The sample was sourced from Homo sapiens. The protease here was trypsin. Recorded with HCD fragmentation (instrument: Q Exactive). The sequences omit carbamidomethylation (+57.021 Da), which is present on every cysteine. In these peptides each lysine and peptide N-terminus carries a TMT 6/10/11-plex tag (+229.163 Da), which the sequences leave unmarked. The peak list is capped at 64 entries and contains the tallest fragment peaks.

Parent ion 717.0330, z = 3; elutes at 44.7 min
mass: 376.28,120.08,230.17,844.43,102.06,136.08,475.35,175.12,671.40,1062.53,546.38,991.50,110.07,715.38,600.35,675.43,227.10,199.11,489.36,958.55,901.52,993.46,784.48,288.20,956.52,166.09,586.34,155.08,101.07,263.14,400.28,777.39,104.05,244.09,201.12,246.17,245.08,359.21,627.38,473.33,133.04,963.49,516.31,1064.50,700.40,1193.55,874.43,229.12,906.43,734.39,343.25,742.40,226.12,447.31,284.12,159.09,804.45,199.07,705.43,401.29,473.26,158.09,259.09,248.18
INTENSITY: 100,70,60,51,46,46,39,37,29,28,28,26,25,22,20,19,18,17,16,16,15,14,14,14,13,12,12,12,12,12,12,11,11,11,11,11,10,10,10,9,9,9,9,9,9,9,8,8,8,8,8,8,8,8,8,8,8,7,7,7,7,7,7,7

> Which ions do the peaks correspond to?
175.12 [y1] | 288.20 [y2] | 401.29 [y3] | 777.39 [y6] | 906.43 [y7] | 993.46 [y8] | 1064.50 [y9] | 1193.55 [y10] | 343.25 [b1] | 600.35 [b3] | 671.40 [b4] | 784.48 [b5] | 956.52 [b7] | 158.09 [y1-17] | 101.07 [imm(Q)] | 102.06 [imm(E)] | 133.04 [imm(C(cam))] | 230.17 [intact tag]

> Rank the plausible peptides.
LQEALGDEASECSELLR
Match confidence: 0.90
Probable second peptide in the scan: ENIEEFAMGPEEAVK [z=3] - 376.28 [y1] | 473.26 [b2] | 475.35 [y2] | 546.38 [y3] | 586.34 [b3] | 715.38 [b4] | 844.43 [b5] | 901.52 [y6] | 991.50 [b6] | 1062.53 [b7]